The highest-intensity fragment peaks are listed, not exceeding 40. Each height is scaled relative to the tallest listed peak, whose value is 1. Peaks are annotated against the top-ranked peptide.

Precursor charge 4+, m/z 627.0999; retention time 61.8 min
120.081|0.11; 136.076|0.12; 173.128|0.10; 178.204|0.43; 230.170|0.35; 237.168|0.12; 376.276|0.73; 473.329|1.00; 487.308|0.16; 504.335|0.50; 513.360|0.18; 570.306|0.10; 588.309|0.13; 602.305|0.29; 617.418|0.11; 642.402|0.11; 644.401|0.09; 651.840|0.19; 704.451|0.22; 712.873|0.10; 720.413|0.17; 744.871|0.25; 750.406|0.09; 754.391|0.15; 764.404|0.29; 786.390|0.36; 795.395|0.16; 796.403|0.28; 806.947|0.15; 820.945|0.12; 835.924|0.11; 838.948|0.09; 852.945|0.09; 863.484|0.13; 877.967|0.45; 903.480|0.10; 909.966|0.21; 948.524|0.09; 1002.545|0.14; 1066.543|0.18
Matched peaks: imm(Y) (136.076), tag ion (230.170), y(1) (376.276), y(2)-NH3 (487.308), y(2) (504.335), b(8) 2+ (602.305), y(3) (617.418), b(4) (642.402), b(9) 2+ (651.840), y(4) (704.451), b(11) 2+ (744.871), b(12)-H2O 2+ (786.390), b(12) 2+ (795.395), b(13)-H2O 2+ (835.924), b(6) (903.480), b(7)-CH4SO (1002.545), b(7) (1066.543)
First choice: (+229.16)-AEVIM(+15.99)NYHVGETVLSLQK(+229.16) (0.99)
PTMs: a TMT 6/10/11-plex tag on the N-terminus, oxidation on M5 and a TMT 6/10/11-plex tag on K18
Molecular formula: C106[13C]8H187N25[15N]2O33S
Calculated mass: 2504.3714 Da
Precursor mass error: -0.4 ppm
Explained intensity: 47%
Bonds covered: 11 of 17
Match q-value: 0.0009
Protein: Splicing factor 3B subunit 3 (Sf3b3, Q921M3)
Residues: 1089-1106
Precursor neutral mass: 2504.370 Da
Stretches of unproven order: A1-I4, M5-N6, G10-E11, V13-L14

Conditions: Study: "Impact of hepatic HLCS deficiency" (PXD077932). Species of origin: Mus musculus. The sample: run type: fraction series; material: liver; genotype: Hlcs floxed; time: 24 h fasted; tmt mix: eGFP-injected control and iCre-injected Hlcs liver knockout; fraction: 8. Peptides were generated by digestion with trypsin. Acquisition details: instrument Orbitrap Fusion Lumos, fragmentation HCD.